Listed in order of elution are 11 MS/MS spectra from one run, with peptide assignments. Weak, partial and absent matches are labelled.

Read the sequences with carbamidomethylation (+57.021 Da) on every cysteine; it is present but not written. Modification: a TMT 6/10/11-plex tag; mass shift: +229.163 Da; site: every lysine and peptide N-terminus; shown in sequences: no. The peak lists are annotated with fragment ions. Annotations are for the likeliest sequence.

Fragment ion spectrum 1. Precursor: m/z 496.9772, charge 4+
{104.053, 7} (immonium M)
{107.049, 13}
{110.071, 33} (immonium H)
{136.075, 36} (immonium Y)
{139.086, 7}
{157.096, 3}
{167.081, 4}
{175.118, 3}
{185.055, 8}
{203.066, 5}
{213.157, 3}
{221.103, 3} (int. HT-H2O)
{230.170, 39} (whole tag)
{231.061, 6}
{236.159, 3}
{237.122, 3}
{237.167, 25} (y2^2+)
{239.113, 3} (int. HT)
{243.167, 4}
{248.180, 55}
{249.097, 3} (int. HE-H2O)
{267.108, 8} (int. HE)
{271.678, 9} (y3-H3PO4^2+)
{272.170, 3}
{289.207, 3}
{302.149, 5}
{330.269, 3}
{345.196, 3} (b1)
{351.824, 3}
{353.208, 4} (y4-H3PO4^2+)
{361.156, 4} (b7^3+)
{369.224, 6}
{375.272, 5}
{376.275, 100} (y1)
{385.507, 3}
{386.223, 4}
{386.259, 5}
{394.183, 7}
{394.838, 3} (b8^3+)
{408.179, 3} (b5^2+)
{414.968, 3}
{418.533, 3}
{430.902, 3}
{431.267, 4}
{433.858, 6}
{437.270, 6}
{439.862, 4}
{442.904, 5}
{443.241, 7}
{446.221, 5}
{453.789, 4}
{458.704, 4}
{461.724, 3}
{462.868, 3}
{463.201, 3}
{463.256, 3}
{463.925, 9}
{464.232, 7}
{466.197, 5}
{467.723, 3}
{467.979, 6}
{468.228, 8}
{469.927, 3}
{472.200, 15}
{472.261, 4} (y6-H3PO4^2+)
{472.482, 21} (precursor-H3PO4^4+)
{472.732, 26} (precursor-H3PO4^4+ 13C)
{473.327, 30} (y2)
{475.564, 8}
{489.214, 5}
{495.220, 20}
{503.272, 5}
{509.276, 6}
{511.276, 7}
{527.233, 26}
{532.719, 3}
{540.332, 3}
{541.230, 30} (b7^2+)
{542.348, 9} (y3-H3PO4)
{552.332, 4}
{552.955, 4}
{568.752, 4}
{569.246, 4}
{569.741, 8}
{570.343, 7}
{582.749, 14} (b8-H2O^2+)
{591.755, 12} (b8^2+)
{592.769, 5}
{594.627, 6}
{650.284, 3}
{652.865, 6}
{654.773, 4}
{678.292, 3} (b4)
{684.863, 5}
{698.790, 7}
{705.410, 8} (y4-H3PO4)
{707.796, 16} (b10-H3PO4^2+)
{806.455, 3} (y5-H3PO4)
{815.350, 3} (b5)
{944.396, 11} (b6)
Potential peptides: {"DDMSHEHTYS[Phospho]PK": "confident"}

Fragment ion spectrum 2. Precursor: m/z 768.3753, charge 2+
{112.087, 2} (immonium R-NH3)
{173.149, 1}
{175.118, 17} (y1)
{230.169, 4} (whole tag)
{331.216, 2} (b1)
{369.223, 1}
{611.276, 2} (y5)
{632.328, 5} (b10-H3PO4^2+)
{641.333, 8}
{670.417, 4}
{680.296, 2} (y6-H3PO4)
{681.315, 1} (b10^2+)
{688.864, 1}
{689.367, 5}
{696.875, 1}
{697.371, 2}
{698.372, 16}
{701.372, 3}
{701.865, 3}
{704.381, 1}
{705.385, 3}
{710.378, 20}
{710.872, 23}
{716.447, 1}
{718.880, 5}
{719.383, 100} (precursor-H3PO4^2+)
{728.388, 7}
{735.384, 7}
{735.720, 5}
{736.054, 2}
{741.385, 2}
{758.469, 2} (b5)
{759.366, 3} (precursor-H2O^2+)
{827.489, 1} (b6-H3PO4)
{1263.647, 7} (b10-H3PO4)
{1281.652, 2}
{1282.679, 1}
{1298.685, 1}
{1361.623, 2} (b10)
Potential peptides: {"TASLRS[Phospho]FSSDR": "probable"}

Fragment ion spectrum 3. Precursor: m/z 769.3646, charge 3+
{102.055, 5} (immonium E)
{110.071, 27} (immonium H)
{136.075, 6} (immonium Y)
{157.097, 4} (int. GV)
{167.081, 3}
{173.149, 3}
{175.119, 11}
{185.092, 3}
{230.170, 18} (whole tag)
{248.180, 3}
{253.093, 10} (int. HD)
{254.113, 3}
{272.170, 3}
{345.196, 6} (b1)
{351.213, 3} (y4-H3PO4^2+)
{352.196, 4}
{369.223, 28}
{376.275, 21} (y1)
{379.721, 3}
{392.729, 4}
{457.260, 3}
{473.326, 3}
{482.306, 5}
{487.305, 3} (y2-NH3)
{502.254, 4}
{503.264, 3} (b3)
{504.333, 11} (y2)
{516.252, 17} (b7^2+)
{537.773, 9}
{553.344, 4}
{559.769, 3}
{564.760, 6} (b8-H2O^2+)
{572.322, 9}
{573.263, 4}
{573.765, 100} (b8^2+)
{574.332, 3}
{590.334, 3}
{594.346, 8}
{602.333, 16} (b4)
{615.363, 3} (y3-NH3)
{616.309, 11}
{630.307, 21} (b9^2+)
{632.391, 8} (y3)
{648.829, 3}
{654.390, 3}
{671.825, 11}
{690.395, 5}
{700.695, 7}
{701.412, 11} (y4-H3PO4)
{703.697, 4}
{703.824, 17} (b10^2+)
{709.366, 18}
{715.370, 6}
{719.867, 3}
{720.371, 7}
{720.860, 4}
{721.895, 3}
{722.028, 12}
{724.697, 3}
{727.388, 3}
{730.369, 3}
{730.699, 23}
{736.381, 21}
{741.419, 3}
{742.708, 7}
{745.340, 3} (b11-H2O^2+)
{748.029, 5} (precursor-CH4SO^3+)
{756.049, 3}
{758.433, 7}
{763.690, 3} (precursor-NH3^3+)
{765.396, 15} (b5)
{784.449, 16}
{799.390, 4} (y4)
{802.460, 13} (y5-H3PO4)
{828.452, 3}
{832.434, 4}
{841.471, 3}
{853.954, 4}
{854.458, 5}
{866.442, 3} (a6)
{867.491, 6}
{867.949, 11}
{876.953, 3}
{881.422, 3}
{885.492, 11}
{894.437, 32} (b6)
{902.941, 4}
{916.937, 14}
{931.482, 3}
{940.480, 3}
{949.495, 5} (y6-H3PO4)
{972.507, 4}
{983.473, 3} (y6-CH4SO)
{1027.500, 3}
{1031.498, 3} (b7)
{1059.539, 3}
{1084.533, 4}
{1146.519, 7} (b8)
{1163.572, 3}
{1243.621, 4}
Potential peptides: {"DTGVYEHDIM[Oxidation]TS[Phospho]QQK": "confident"}

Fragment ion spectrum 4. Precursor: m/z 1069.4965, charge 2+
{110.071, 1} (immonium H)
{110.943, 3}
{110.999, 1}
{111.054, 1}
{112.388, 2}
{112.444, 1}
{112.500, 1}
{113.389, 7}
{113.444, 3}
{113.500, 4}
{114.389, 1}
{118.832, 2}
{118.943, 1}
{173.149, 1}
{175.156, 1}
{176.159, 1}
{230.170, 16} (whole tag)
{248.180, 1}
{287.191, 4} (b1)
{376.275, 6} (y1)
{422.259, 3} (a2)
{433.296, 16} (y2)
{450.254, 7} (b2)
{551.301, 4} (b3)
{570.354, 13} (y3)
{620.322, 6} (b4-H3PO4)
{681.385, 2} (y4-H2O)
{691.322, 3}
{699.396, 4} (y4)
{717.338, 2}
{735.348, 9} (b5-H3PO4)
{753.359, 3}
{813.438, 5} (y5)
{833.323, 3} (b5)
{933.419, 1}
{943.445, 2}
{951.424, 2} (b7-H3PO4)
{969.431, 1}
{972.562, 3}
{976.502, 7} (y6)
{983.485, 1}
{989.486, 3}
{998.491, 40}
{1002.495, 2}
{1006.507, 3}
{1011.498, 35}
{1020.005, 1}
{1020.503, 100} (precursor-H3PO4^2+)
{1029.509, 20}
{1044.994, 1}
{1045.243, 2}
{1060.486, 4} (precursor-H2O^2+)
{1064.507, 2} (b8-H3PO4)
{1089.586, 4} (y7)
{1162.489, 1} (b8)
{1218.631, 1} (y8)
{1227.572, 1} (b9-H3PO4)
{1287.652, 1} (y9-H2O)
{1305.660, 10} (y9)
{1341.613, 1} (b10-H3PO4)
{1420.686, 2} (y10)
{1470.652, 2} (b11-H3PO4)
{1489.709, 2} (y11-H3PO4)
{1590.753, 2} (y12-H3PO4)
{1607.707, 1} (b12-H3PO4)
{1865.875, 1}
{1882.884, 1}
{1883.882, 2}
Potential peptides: {"GYTS[Phospho]DSEIYNEHGK": "confident"}

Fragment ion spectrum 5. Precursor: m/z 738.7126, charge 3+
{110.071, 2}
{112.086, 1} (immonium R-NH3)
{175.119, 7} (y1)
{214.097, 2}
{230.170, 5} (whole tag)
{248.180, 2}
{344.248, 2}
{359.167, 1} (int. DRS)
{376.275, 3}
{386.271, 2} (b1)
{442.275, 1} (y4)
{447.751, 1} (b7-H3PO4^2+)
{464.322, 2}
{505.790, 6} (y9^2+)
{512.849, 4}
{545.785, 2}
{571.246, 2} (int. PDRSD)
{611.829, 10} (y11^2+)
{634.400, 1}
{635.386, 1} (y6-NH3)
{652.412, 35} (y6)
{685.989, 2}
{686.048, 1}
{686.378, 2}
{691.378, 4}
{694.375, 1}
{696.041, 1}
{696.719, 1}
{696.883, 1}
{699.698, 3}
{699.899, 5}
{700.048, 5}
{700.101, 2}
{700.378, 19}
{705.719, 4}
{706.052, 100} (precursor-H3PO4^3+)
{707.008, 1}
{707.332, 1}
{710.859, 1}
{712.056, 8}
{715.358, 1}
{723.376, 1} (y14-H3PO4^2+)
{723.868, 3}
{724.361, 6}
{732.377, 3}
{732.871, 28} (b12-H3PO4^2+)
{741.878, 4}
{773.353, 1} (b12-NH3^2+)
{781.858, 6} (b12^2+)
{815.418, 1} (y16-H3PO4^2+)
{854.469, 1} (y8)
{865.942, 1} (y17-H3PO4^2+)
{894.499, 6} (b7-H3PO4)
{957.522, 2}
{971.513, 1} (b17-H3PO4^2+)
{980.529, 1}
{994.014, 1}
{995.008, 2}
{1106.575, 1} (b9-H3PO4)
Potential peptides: {"RTPSPGS[Phospho]PDRSDPLGPIR": "likely", "RTPS[Phospho]PGSPDRSDPLGPIR": "unlikely"}
These differ only in where the modification sits.

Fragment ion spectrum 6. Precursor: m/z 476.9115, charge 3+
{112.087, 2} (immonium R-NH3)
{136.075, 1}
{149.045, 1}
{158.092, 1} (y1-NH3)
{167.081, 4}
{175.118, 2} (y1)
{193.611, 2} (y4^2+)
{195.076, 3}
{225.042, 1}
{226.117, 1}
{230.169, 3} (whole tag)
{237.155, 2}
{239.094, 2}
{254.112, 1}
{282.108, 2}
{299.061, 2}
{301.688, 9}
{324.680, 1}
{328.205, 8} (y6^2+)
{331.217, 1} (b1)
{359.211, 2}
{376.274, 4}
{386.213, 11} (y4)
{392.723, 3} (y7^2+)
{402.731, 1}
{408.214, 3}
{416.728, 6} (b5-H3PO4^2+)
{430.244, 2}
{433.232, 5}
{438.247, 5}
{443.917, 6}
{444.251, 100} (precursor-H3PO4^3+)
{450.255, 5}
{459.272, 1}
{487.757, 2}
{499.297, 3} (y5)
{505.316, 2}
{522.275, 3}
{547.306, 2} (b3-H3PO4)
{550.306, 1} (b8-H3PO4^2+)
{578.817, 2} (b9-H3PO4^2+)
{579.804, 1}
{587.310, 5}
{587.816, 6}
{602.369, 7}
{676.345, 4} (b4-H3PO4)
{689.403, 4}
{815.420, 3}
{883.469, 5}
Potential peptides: {"TFS[Phospho]ERLPGGR": "probable"}

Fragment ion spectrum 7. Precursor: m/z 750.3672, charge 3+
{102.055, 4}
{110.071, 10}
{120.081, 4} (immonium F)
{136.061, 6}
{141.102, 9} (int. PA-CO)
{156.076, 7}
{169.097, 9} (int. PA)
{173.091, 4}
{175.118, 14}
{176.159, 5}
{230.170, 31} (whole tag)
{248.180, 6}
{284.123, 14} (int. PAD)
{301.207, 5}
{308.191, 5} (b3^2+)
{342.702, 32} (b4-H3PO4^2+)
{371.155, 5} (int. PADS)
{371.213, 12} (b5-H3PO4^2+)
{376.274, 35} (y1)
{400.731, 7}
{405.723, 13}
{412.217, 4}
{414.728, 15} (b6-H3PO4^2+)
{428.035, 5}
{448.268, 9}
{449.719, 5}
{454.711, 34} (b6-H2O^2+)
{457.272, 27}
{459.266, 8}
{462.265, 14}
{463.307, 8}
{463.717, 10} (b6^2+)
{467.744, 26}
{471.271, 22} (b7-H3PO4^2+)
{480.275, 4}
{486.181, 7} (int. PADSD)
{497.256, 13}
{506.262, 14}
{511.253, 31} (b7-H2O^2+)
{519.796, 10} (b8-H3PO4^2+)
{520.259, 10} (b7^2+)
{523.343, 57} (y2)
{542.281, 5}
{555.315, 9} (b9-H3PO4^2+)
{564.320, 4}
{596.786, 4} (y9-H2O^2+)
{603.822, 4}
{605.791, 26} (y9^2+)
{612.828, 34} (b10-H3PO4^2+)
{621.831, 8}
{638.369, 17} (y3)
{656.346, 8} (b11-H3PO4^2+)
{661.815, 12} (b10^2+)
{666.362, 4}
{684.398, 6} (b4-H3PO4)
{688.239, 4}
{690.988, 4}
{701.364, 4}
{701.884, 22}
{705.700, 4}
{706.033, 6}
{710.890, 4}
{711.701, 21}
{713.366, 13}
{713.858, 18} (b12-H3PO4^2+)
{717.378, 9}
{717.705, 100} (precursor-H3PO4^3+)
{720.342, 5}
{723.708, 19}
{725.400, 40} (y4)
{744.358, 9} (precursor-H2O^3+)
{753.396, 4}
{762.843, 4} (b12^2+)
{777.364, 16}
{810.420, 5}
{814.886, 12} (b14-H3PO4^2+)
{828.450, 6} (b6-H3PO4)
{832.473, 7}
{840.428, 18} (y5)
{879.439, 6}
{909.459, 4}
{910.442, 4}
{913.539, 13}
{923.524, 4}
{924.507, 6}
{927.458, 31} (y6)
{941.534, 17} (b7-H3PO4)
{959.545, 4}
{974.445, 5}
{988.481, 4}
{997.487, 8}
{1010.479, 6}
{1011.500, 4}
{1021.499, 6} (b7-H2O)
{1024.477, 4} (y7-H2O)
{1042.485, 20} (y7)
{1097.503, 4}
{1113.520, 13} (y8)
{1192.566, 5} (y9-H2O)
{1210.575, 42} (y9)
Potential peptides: {"RTQS[Phospho]GSLPADSDSDFK": "confident"}

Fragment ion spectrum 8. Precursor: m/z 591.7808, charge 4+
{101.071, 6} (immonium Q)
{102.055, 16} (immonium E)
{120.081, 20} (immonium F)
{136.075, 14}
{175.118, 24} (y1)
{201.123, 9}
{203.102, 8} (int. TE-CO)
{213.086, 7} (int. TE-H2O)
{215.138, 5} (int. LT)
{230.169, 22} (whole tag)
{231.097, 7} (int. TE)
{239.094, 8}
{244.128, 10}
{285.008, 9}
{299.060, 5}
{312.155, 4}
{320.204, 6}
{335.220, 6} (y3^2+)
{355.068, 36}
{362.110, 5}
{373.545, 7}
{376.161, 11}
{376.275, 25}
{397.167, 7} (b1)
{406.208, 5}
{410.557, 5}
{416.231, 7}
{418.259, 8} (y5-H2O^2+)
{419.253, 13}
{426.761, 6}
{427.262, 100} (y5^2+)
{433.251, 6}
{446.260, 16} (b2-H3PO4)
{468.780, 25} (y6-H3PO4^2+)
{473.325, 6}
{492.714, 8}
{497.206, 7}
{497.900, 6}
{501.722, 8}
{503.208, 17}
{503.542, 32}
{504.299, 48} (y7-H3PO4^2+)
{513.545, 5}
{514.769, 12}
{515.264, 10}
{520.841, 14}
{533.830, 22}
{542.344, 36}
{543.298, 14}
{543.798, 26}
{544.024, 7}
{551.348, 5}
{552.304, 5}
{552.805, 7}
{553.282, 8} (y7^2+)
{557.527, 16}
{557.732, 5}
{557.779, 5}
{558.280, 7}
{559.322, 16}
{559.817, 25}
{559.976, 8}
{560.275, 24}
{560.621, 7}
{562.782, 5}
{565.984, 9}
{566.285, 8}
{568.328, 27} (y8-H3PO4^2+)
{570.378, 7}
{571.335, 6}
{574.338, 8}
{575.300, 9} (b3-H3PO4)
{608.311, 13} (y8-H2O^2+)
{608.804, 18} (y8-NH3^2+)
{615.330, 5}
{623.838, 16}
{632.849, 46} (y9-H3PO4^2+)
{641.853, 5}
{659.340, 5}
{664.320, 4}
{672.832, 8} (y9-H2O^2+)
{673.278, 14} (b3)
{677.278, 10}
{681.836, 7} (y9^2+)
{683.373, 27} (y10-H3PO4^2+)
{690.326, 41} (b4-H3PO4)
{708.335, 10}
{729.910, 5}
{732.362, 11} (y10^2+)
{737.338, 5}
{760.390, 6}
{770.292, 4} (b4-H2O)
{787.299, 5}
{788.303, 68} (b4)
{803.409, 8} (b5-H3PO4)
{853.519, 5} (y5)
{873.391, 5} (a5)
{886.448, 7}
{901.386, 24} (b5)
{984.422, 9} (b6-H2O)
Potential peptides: {"S[Phospho]FEDLTEQAT[Phospho]PSHKR": "confident"}

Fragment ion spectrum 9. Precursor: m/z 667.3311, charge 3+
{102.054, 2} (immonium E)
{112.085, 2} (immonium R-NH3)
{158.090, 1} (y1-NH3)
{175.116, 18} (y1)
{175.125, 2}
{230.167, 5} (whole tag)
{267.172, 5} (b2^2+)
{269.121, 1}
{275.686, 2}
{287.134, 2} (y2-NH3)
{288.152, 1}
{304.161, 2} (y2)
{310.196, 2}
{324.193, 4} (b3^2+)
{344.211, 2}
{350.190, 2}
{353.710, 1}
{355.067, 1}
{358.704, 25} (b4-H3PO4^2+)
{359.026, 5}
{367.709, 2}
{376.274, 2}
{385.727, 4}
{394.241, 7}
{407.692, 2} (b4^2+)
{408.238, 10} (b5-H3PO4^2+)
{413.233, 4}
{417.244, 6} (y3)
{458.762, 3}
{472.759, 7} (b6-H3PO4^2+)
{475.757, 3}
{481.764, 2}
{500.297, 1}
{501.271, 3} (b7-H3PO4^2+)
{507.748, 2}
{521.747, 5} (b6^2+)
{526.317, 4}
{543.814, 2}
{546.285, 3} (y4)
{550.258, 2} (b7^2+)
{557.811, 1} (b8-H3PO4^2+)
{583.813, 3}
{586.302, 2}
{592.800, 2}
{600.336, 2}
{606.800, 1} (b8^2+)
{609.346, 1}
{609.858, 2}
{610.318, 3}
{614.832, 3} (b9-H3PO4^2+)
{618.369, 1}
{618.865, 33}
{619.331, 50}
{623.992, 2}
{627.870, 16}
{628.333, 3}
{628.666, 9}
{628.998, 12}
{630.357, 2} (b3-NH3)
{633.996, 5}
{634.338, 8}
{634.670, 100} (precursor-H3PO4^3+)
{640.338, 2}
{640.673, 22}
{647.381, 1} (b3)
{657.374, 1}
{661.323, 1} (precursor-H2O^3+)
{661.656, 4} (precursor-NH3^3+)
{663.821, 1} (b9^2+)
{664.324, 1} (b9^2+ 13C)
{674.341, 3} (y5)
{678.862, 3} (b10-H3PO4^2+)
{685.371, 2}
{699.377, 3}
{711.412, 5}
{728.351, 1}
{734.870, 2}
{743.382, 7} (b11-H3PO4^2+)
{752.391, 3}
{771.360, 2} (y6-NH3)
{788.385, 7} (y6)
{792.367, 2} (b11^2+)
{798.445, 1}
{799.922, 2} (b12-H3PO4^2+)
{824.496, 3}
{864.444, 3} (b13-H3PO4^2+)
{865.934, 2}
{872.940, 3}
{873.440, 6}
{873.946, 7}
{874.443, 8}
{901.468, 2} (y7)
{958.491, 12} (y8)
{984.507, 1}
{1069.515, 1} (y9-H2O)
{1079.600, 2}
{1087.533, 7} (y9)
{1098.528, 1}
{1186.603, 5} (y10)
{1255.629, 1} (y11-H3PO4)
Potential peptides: {"FRNS[Phospho]VEGLNQEIER": "confident"}

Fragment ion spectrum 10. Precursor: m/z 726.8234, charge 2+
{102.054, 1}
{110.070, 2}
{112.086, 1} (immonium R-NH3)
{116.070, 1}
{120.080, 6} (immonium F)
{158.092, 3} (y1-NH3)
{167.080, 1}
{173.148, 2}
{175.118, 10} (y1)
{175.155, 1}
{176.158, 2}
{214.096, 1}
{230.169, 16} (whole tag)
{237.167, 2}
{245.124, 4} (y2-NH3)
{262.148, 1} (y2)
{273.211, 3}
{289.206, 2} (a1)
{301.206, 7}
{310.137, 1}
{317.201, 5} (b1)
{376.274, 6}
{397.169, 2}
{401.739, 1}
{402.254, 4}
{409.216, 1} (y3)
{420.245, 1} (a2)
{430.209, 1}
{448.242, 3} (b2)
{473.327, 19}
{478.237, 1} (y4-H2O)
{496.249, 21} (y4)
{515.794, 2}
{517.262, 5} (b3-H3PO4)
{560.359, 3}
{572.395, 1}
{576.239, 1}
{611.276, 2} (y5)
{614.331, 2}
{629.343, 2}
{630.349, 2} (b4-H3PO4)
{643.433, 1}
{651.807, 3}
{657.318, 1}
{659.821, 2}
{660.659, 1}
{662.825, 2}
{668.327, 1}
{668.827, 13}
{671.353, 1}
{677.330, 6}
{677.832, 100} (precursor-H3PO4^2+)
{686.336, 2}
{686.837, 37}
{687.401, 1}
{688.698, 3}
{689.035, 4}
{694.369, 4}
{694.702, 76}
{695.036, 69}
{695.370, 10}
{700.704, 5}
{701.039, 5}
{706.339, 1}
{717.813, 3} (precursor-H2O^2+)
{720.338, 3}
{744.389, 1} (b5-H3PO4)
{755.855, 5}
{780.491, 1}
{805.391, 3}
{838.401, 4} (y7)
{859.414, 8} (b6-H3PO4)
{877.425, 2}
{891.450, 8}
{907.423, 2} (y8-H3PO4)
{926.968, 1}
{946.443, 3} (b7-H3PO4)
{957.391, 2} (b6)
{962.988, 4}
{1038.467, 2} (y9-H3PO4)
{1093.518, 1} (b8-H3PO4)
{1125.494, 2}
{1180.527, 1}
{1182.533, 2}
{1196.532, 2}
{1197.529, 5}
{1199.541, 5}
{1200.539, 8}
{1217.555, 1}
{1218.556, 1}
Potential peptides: {"SMS[Phospho]LNDSFSR": "confident"}

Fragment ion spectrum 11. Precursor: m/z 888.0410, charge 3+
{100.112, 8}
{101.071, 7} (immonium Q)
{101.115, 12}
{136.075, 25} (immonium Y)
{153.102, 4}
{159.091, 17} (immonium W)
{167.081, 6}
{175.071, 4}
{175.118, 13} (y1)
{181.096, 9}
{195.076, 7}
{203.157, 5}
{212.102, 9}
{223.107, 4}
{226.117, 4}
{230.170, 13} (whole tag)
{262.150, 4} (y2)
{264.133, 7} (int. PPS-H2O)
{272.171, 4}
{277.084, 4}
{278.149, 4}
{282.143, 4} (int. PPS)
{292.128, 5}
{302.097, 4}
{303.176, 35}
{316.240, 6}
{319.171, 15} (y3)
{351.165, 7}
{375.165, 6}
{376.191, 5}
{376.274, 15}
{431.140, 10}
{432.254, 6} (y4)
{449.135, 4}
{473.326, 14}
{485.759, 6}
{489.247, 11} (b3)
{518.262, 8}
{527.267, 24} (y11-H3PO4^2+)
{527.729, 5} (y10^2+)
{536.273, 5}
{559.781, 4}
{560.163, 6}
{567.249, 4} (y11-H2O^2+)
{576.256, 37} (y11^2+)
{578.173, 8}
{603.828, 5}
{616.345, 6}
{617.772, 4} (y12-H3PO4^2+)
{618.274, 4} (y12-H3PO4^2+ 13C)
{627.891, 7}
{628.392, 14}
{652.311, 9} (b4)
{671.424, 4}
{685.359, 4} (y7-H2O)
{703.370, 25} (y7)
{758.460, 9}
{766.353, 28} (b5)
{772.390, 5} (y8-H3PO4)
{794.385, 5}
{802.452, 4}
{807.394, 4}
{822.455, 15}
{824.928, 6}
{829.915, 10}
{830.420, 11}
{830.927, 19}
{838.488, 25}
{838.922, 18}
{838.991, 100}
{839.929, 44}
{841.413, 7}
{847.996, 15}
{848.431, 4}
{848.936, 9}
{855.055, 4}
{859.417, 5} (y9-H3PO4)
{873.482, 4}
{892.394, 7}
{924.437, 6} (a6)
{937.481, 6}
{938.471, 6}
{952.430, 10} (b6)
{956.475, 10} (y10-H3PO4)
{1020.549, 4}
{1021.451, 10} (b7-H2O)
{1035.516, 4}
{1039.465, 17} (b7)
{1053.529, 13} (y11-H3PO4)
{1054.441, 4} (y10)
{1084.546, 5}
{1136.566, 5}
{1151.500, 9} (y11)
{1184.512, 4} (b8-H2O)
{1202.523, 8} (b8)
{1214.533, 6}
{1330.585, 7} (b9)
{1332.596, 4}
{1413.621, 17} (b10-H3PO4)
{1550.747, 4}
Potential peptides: {"GSDYNWSYQT[Phospho]PPSS[Phospho]PSSIGSR": "probable"}

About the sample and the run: Sample source (organism): Danio rerio. Recorded for this sample: material: liver; extract: IMAC phosphopeptide enrichment; tmt mix: wild type and elovl6 knockout livers. Protein cleavage by trypsin. MS2 spectra: HCD, acquired on Q Exactive Plus.